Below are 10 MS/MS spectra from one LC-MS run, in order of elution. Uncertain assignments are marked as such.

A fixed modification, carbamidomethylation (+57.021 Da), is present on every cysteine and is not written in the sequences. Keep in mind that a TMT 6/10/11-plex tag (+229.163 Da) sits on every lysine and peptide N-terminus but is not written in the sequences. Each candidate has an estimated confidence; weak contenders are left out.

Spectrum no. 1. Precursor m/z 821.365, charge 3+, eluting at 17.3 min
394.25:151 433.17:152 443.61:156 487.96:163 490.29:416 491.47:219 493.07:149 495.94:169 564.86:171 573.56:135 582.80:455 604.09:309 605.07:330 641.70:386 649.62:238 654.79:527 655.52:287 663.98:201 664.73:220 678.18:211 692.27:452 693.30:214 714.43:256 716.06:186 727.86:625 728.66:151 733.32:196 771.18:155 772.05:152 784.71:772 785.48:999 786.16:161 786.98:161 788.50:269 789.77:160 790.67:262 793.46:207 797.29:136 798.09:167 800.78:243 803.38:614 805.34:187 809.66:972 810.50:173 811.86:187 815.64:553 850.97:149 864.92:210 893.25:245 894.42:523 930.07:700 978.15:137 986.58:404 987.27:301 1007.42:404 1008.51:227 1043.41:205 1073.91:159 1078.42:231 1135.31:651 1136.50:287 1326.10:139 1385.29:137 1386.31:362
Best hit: SGCSGHCTSYGANCENGGK via the M+1 peak - high, 99%
Modified residues: only the fixed ones
Calculated monoisotopic mass: 2460.0622 Da
Bonds covered: 11 of 18
Order not fixed by the main ion series: S1-G5, H6-S9
Explained peaks:
394.25 151 ?
433.17 152 y2+
443.61 156 ?
487.96 163 ?
490.29 416 y3+
491.47 219 ?
493.07 149 ?
495.94 169 ?
564.86 171 ?
573.56 135 ?
582.80 455 ?
604.09 309 y4+
605.07 330 ?
641.70 386 ?
649.62 238 y10++
654.79 527 b10-H2O++
655.52 287 ?
663.98 201 b10++
664.73 220 ?
678.18 211 b5+
692.27 452 b11++
693.30 214 ?
714.43 256 ?
716.06 186 ?
727.86 625 b12++
728.66 151 ?
733.32 196 y5+
771.18 155 ?
772.05 152 ?
784.71 772 b13++
785.48 999 ?
786.16 161 ?
786.98 161 ?
788.50 269 ?
789.77 160 ?
790.67 262 ?
793.46 207 ?
797.29 136 b6-H2O+
798.09 167 ?
800.78 243 ?
803.38 614 ?
805.34 187 ?
809.66 972 ?
810.50 173 ?
811.86 187 ?
815.64 553 ?
850.97 149 ?
864.92 210 b14++
893.25 245 y6+
894.42 523 ?
930.07 700 ?
978.15 137 ?
986.58 404 b16++
987.27 301 ?
1007.42 404 y7+
1008.51 227 y7+ M+1
1043.41 205 b18++
1073.91 159 ?
1078.42 231 y8+
1135.31 651 y9+
1136.50 287 y9+ M+1
1326.10 139 ?
1385.29 137 ?
1386.31 362 ?

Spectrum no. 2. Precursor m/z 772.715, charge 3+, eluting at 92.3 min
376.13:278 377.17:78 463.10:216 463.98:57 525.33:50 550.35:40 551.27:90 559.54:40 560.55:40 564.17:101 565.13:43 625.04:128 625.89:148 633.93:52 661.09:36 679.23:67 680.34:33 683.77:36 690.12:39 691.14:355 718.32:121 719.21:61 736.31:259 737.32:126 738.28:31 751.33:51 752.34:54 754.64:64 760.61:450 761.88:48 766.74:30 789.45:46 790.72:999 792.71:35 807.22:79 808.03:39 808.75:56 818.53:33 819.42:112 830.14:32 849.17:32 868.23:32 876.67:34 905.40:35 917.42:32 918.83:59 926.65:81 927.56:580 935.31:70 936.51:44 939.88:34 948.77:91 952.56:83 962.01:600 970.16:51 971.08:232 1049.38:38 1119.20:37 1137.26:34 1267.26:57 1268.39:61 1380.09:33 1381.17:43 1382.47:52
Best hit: CSNEEVTSMIQAGDTSK via the M+1 peak - high, 99%
Modified residues: only the fixed ones
Calculated monoisotopic mass: 2314.1187 Da
Bonds covered: 10 of 16
Order not fixed by the main ion series: C1-E5, V6-T7, S8-M9
Explained peaks:
376.13 278 y1+
377.17 78 y1+ M+1
463.10 216 y2+
463.98 57 y2+ M+1
525.33 50 ?
550.35 40 ?
551.27 90 ?
559.54 40 ?
560.55 40 ?
564.17 101 y3+
565.13 43 y3+ M+1
625.04 128 ?
625.89 148 ?
633.93 52 ?
661.09 36 ?
679.23 67 y4+
680.34 33 y4+ M+1
683.77 36 ?
690.12 39 ?
691.14 355 b10++
718.32 121 y5-H2O+
719.21 61 ?
736.31 259 y5+
737.32 126 y5+ M+1
738.28 31 ?
751.33 51 ?
752.34 54 ?
754.64 64 ?
760.61 450 ?
761.88 48 ?
766.74 30 ?
789.45 46 ?
790.72 999 b12++
792.71 35 ?
807.22 79 y6+
808.03 39 y6+ M+1
808.75 56 ?
818.53 33 ?
819.42 112 ?
830.14 32 ?
849.17 32 b5+
868.23 32 ?
876.67 34 ?
905.40 35 ?
917.42 32 y7-H2O+
918.83 59 ?
926.65 81 b15++
927.56 580 ?
935.31 70 y7+
936.51 44 ?
939.88 34 ?
948.77 91 ?
952.56 83 ?
962.01 600 ?
970.16 51 ?
971.08 232 ?
1049.38 38 b7+
1119.20 37 ?
1137.26 34 ?
1267.26 57 b9+
1268.39 61 ?
1380.09 33 ?
1381.17 43 ?
1382.47 52 ?

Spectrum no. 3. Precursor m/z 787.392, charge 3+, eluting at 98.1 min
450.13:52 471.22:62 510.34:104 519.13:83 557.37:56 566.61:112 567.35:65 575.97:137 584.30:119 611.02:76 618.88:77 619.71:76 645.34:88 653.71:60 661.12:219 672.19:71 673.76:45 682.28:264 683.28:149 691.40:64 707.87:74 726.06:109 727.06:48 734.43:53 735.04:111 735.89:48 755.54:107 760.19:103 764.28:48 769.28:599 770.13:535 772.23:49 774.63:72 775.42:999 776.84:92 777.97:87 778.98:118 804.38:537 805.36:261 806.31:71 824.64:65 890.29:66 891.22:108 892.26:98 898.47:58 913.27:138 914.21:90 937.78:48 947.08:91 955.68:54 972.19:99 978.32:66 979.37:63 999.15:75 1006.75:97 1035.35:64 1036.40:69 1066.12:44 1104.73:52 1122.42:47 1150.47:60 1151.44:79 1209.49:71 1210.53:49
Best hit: SLSSSMQSLSSGSSPGSLTSSR via the M+1 peak - fairly high, 90%
Modified residues: only the fixed ones
Calculated monoisotopic mass: 2358.1536 Da
Bonds covered: 6 of 21
Order not fixed by the main ion series: S1-M6, Q7-L9, S11-S13, P15-L18, T19-R22
Explained peaks:
450.13 52 y4+
471.22 62 ?
510.34 104 ?
519.13 83 ?
557.37 56 ?
566.61 112 ?
567.35 65 ?
575.97 137 b9++
584.30 119 ?
611.02 76 ?
618.88 77 ?
619.71 76 ?
645.34 88 ?
653.71 60 ?
661.12 219 ?
672.19 71 ?
673.76 45 ?
682.28 264 b12-H2O++
683.28 149 ?
691.40 64 ?
707.87 74 ?
726.06 109 b13-H2O++
727.06 48 ?
734.43 53 ?
735.04 111 b13++
735.89 48 ?
755.54 107 ?
760.19 103 ?
764.28 48 ?
769.28 599 y16++
770.13 535 ?
772.23 49 ?
774.63 72 ?
775.42 999 ?
776.84 92 ?
777.97 87 ?
778.98 118 ?
804.38 537 y8+
805.36 261 y8+ M+1
806.31 71 ?
824.64 65 ?
890.29 66 ?
891.22 108 y9+
892.26 98 ?
898.47 58 ?
913.27 138 ?
914.21 90 ?
937.78 48 ?
947.08 91 ?
955.68 54 ?
972.19 99 ?
978.32 66 ?
979.37 63 ?
999.15 75 ?
1006.75 97 ?
1035.35 64 ?
1036.40 69 ?
1066.12 44 ?
1104.73 52 ?
1122.42 47 y12+
1150.47 60 b9+
1151.44 79 ?
1209.49 71 y13+
1210.53 49 y13+ M+1

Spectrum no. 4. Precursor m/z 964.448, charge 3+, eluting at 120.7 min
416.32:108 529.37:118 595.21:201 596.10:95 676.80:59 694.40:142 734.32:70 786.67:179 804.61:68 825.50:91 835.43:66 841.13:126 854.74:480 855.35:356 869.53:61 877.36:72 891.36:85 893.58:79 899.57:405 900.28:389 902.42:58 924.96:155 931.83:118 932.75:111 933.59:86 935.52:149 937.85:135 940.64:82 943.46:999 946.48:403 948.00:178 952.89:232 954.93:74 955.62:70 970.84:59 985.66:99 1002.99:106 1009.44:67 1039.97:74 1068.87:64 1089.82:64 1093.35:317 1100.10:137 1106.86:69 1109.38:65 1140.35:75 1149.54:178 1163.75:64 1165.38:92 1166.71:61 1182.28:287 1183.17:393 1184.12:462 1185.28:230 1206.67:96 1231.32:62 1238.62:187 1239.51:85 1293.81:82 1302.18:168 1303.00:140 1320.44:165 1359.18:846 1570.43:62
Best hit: WTCASSSSSPQYNICEQM(+15.99)IQIR - medium, 80%; alternatively WTCTSSGSSPQYNICEQM(+15.99)IQIR - very low, 5%
Explained peaks (top candidate):
416.32 108 y3+ or b1+
529.37 118 y4+
595.21 201 ?
596.10 95 ?
676.80 59 ?
694.40 142 ?
734.32 70 ?
786.67 179 b12++
804.61 68 ?
825.50 91 ?
835.43 66 b5+
841.13 126 ?
854.74 480 y13++
855.35 356 ?
869.53 61 ?
877.36 72 ?
891.36 85 ?
893.58 79 ?
899.57 405 b14++
900.28 389 ?
902.42 58 ?
924.96 155 ?
931.83 118 ?
932.75 111 ?
933.59 86 ?
935.52 149 ?
937.85 135 ?
940.64 82 ?
943.46 999 ?
946.48 403 ?
948.00 178 ?
952.89 232 ?
954.93 74 ?
955.62 70 ?
970.84 59 b15-H2O++
985.66 99 y16++
1002.99 106 ?
1009.44 67 b7+
1039.97 74 ?
1068.87 64 ?
1089.82 64 ?
1093.35 317 y8+
1100.10 137 ?
1106.86 69 ?
1109.38 65 ?
1140.35 75 ?
1149.54 178 ?
1163.75 64 ?
1165.38 92 b9-H2O+
1166.71 61 ?
1182.28 287 b18++
1183.17 393 b9+
1184.12 462 ?
1185.28 230 ?
1206.67 96 y9+
1231.32 62 ?
1238.62 187 y21++ or b19++
1239.51 85 ?
1293.81 82 ?
1302.18 168 ?
1303.00 140 ?
1320.44 165 y10+
1359.18 846 b21++
1570.43 62 ?

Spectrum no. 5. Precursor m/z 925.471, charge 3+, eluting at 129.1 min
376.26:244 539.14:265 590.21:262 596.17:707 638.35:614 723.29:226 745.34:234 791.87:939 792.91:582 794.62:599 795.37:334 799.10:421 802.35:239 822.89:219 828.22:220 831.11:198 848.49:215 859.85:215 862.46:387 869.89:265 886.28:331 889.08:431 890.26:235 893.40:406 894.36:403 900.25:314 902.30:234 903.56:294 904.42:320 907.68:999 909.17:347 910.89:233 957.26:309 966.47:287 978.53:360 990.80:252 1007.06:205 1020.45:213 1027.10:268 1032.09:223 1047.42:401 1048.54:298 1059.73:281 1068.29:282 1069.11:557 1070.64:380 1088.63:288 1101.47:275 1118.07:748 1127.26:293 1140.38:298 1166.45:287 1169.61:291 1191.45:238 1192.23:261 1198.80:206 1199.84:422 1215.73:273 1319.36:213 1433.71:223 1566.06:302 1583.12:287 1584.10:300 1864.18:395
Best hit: ATYGGLSSEDEN(+0.98)EPEGLGVVYK via the M+1 peak - medium, 75%; alternatively ATYGGLSSEDENEPEGLGVVYK via the M+2 peak - very low, 15%
Explained peaks (top candidate):
376.26 244 y1+
539.14 265 ?
590.21 262 ?
596.17 707 y9++
638.35 614 y3+
723.29 226 ?
745.34 234 ?
791.87 939 ?
792.91 582 ?
794.62 599 y5+
795.37 334 ?
799.10 421 ?
802.35 239 ?
822.89 219 ?
828.22 220 ?
831.11 198 y13-H2O++
848.49 215 ?
859.85 215 ?
862.46 387 ?
869.89 265 ?
886.28 331 ?
889.08 431 ?
890.26 235 ?
893.40 406 ?
894.36 403 ?
900.25 314 ?
902.30 234 ?
903.56 294 ?
904.42 320 y14++
907.68 999 y6+
909.17 347 ?
910.89 233 ?
957.26 309 ?
966.47 287 b8+
978.53 360 ?
990.80 252 b17++
1007.06 205 ?
1020.45 213 ?
1027.10 268 ?
1032.09 223 ?
1047.42 401 ?
1048.54 298 ?
1059.73 281 b19-H2O++
1068.29 282 ?
1069.11 557 ?
1070.64 380 ?
1088.63 288 ?
1101.47 275 ?
1118.07 748 b20++
1127.26 293 ?
1140.38 298 ?
1166.45 287 ?
1169.61 291 ?
1191.45 238 ?
1192.23 261 ?
1198.80 206 ?
1199.84 422 b21++
1215.73 273 ?
1319.36 213 ?
1433.71 223 ?
1566.06 302 ?
1583.12 287 ?
1584.10 300 ?
1864.18 395 ?

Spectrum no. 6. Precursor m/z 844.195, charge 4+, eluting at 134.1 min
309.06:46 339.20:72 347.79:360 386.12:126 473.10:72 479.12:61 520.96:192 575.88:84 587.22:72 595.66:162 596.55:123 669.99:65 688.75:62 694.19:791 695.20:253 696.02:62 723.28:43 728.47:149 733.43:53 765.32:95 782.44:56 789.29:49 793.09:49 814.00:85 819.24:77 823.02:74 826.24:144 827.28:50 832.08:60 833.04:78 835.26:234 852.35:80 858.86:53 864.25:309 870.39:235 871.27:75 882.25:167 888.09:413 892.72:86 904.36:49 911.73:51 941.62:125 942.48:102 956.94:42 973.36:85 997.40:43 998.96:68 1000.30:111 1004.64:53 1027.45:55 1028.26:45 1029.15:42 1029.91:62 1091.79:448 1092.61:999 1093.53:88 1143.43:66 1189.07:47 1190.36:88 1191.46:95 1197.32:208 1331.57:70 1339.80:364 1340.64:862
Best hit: AN(+0.98)GNPKPTVQWMVNGEPLQSAPPNPNR via the M+1 peak - low, 55%; alternatively ANGNPKPTVQWMVN(+0.98)GEPLQSAPPNPNR via the M+1 peak - very low, 30%
Explained peaks (top candidate):
309.06 46 ?
339.20 72 ?
347.79 360 y6++
386.12 126 y3+
473.10 72 b3+
479.12 61 ?
520.96 192 ?
575.88 84 ?
587.22 72 b4+
595.66 162 y11++
596.55 123 ?
669.99 65 b9++
688.75 62 y13++
694.19 791 y6+
695.20 253 y6+ M+1
696.02 62 ?
723.28 43 ?
728.47 149 ?
733.43 53 ?
765.32 95 y7+
782.44 56 ?
789.29 49 ?
793.09 49 ?
814.00 85 ?
819.24 77 ?
823.02 74 ?
826.24 144 ?
827.28 50 ?
832.08 60 ?
833.04 78 ?
835.26 234 y8-NH3+
852.35 80 y8+
858.86 53 ?
864.25 309 ?
870.39 235 ?
871.27 75 ?
882.25 167 ?
888.09 413 ?
892.72 86 b12++
904.36 49 ?
911.73 51 ?
941.62 125 ?
942.48 102 ?
956.94 42 ?
973.36 85 ?
997.40 43 ?
998.96 68 b14++
1000.30 111 ?
1004.64 53 ?
1027.45 55 b15++
1028.26 45 ?
1029.15 42 ?
1029.91 62 ?
1091.79 448 b16++
1092.61 999 ?
1093.53 88 ?
1143.43 66 ?
1189.07 47 ?
1190.36 88 y11+
1191.46 95 ?
1197.32 208 b18++
1331.57 70 ?
1339.80 364 ?
1340.64 862 b21++

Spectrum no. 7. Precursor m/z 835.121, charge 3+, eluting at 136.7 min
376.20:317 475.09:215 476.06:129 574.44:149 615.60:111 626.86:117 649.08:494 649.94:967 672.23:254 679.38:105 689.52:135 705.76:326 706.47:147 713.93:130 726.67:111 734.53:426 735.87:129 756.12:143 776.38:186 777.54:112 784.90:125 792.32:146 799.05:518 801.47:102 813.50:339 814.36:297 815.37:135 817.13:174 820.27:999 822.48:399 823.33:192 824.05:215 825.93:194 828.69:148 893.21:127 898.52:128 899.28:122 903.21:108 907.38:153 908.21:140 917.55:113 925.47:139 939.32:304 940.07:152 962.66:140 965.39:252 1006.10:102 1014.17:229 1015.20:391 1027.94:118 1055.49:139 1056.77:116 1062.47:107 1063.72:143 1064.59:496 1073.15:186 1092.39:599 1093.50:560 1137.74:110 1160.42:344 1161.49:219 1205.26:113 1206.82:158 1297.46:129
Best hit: GTLGSMPSTVHIGQ(+0.98)SMDVVK - low, 60%; alternatively GTLGSMPSTVHIGQSMDVVK via the M+1 peak - very low, 30%
Explained peaks (top candidate):
376.20 317 y1+
475.09 215 y2+
476.06 129 ?
574.44 149 y3+
615.60 111 ?
626.86 117 ?
649.08 494 b11++
649.94 967 ?
672.23 254 y10++ or y4-NH3+
679.38 105 ?
689.52 135 ?
705.76 326 b12++
706.47 147 ?
713.93 130 ?
726.67 111 ?
734.53 426 b13++
735.87 129 ?
756.12 143 ?
776.38 186 b6+
777.54 112 b6+ M+1
784.90 125 ?
792.32 146 ?
799.05 518 b14++
801.47 102 ?
813.50 339 ?
814.36 297 ?
815.37 135 ?
817.13 174 ?
820.27 999 y5+
822.48 399 ?
823.33 192 ?
824.05 215 ?
825.93 194 ?
828.69 148 ?
893.21 127 ?
898.52 128 ?
899.28 122 ?
903.21 108 ?
907.38 153 y6+
908.21 140 ?
917.55 113 ?
925.47 139 ?
939.32 304 ?
940.07 152 ?
962.66 140 ?
965.39 252 b17++
1006.10 102 ?
1014.17 229 ?
1015.20 391 b18++
1027.94 118 ?
1055.49 139 b19-H2O++
1056.77 116 ?
1062.47 107 ?
1063.72 143 ?
1064.59 496 b19++
1073.15 186 ?
1092.39 599 ?
1093.50 560 ?
1137.74 110 ?
1160.42 344 b10+
1161.49 219 b10+ M+1
1205.26 113 ?
1206.82 158 ?
1297.46 129 b11+

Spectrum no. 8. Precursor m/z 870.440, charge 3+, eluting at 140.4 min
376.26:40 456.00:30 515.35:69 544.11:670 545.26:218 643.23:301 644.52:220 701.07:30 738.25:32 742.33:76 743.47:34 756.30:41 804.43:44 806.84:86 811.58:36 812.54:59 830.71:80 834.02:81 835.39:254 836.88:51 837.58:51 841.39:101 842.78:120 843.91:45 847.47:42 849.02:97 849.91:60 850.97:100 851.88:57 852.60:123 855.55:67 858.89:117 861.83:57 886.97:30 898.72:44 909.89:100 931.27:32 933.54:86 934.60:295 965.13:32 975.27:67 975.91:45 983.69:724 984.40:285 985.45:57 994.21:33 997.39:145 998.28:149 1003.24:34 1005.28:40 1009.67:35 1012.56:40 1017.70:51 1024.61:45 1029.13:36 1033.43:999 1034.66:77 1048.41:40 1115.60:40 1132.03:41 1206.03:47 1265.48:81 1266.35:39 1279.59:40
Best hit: GPMPSGIQGPNPMNMGAVVPQGSR via the M+1 peak - fairly high, 90%
Modified residues: only the fixed ones
Calculated monoisotopic mass: 2607.2923 Da
Bonds covered: 7 of 23
Order not fixed by the main ion series: G1-G6, I7-Q8, G9-N11, P12-N14, M15-A17, P20-R24
Explained peaks:
376.26 40 ?
456.00 30 ?
515.35 69 ?
544.11 670 y5+
545.26 218 y5+ M+1
643.23 301 y6+
644.52 220 ?
701.07 30 ?
738.25 32 ?
742.33 76 y7+
743.47 34 y7+ M+1
756.30 41 b6+
804.43 44 b14++
806.84 86 y16++
811.58 36 ?
812.54 59 ?
830.71 80 ?
834.02 81 ?
835.39 254 ?
836.88 51 ?
837.58 51 ?
841.39 101 a7+
842.78 120 ?
843.91 45 ?
847.47 42 ?
849.02 97 ?
849.91 60 ?
850.97 100 ?
851.88 57 ?
852.60 123 ?
855.55 67 ?
858.89 117 ?
861.83 57 ?
886.97 30 ?
898.72 44 ?
909.89 100 ?
931.27 32 ?
933.54 86 ?
934.60 295 ?
965.13 32 ?
975.27 67 ?
975.91 45 ?
983.69 724 b18++
984.40 285 y10-NH3+
985.45 57 y10-NH3+ M+1
994.21 33 ?
997.39 145 b8+
998.28 149 ?
1003.24 34 ?
1005.28 40 ?
1009.67 35 ?
1012.56 40 ?
1017.70 51 ?
1024.61 45 ?
1029.13 36 ?
1033.43 999 b19++
1034.66 77 ?
1048.41 40 ?
1115.60 40 ?
1132.03 41 ?
1206.03 47 ?
1265.48 81 b11+
1266.35 39 b11+ M+1
1279.59 40 ?

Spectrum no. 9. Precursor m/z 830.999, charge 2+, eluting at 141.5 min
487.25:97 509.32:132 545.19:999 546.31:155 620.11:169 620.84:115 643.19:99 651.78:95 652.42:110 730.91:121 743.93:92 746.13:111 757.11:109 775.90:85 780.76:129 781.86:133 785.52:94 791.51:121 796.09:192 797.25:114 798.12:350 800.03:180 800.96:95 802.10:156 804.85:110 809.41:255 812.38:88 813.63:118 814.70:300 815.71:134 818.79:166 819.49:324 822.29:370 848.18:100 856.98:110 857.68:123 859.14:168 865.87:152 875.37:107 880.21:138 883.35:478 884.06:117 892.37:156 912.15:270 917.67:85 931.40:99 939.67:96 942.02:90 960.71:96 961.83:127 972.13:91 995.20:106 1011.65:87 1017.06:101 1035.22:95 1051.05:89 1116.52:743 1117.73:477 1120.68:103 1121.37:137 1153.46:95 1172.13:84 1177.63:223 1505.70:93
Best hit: no confident match

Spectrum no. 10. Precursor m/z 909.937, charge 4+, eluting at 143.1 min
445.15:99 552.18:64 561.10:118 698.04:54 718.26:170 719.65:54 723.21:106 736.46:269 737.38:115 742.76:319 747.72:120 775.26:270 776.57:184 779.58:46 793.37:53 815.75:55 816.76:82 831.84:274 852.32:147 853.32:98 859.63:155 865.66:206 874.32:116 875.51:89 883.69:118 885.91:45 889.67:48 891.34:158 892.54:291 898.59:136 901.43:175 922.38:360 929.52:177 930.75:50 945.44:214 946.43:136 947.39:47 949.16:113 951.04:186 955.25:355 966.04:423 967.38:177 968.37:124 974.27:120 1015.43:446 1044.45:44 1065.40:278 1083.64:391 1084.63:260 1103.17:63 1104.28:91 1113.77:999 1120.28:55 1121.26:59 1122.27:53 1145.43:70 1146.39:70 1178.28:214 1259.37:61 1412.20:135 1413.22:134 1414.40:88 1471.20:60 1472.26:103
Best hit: no peptide assigned

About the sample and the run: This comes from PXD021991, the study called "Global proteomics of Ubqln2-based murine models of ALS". Species in the dataset: Homo sapiens and Mus musculus. Experimental condition: material: hippocampus; tmt channels: Ubqln2 knockout and wild type littermates mixed; method: TMT10-plex SPS-MS3, Orbitrap Fusion; fraction: 11. The protease used was trypsin. Tandem mass spectra were obtained by CID. Fragment m/z values are accurate only to about 0.5.